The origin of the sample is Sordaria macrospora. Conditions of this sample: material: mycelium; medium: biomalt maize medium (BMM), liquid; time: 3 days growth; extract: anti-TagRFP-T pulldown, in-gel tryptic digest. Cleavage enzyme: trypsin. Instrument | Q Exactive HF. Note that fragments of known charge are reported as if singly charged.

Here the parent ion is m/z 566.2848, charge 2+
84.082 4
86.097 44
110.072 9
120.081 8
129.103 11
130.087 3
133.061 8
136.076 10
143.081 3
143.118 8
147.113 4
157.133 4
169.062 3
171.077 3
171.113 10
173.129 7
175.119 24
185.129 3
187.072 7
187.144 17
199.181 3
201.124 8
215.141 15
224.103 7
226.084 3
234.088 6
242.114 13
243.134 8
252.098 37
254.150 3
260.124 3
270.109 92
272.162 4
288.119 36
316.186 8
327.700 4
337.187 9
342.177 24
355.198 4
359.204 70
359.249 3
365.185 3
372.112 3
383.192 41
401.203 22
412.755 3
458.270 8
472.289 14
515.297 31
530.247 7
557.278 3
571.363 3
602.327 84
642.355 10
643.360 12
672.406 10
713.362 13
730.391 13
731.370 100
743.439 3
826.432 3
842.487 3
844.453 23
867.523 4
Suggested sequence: [+27.9949]-ASTLESGVPSR
Chance of being right: 0.85
Other candidates: something else (confidence 0.15)
Chemical formula: C46H78N14O19
Calculated mass: 1130.5568 Da
Bonds covered: 8 of 10
Neutral mass: 1130.555 Da
Order not fixed by the main ion series: A1-S2, P9-S10
Fragment annotation:
84.082 4 n/a
86.097 44 imm(L/I)
110.072 9 n/a
120.081 8 n/a
129.103 11 n/a
130.087 3 n/a
133.061 8 n/a
136.076 10 n/a
143.081 3 n/a
143.118 8 n/a
147.113 4 n/a
157.133 4 n/a
169.062 3 b2-H2O
171.077 3 n/a
171.113 10 n/a
173.129 7 n/a
175.119 24 y1
185.129 3 n/a
187.072 7 b2
187.144 17 int. TL-CO
199.181 3 n/a
201.124 8 n/a
215.141 15 int. TL
224.103 7 n/a
226.084 3 n/a
234.088 6 n/a
242.114 13 n/a
243.134 8 int. LE
252.098 37 n/a
254.150 3 int. GVP
260.124 3 a3
270.109 92 b3-H2O
272.162 4 n/a
288.119 36 b3
316.186 8 n/a
327.700 4 n/a
337.187 9 n/a
342.177 24 y3-NH3
355.198 4 n/a
359.204 70 y3
359.249 3 n/a
365.185 3 n/a
372.112 3 n/a
383.192 41 b4-H2O
401.203 22 b4
412.755 3 n/a
458.270 8 y4
472.289 14 n/a
515.297 31 y5
530.247 7 b5
557.278 3 precursor-H2O 2+
571.363 3 n/a
602.327 84 y6
642.355 10 n/a
643.360 12 n/a
672.406 10 n/a
713.362 13 y7-H2O
730.391 13 n/a
731.370 100 y7
743.439 3 n/a
826.432 3 n/a
842.487 3 n/a
844.453 23 y8
867.523 4 n/a